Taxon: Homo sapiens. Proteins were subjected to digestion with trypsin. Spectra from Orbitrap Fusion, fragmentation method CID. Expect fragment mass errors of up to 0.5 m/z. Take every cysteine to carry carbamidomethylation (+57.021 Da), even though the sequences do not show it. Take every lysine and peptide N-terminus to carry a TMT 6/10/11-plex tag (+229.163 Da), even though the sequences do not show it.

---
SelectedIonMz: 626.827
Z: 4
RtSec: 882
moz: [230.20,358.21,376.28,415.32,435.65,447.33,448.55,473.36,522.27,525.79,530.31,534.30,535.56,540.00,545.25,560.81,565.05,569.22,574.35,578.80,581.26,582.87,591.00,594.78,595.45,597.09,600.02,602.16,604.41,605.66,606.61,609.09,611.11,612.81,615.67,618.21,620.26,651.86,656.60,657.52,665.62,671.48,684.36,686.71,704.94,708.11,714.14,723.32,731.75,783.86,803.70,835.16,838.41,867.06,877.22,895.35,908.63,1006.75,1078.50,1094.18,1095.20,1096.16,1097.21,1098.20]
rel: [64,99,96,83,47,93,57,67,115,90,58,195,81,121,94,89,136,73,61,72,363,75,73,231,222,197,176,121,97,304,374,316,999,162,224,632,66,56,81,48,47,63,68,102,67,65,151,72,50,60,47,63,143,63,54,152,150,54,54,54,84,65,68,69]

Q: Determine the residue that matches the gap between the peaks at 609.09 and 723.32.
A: The observed gap, 114.23, agrees with the residue mass of asparagine (N), 114.04.

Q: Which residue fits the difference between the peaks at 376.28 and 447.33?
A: A residue mass of 71.04, that of alanine (A), matches the observed gap of 71.05.

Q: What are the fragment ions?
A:
mz,ion
376.28,y1 +K
447.33,y2 +A
534.30,y3 +S
671.48,y4 +H
415.32,y6(2+) +GT
714.14,y14(2+)
594.78,y17(3+) +M(ox)AH
609.09,b3 +HEL
723.32,b4 +N
435.65,b5(2+) +M(ox)
1078.50,b7 +AH
597.09,b8(2+) +N
731.75,b12(2+)
838.41,b15(2+) +AAA
867.06,b16(2+) +G
358.21,y1-18
908.63,b17-18(2+)
581.26,a3
522.27,y15(3+) or y9(2+)

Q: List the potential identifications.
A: HELNM(ox)AHNAGAAAAAGTHSAK (0.99)

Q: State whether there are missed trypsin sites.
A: No site was missed.

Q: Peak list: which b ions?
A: b3, b4, b5, b7, b8, b12, b15 and b16.

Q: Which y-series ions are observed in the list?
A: y1, y2, y3, y4, y6, y14 and y17.

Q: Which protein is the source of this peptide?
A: AT-rich interactive domain-containing protein 1B (ARID1B, Q8NFD5), residues 80 to 100.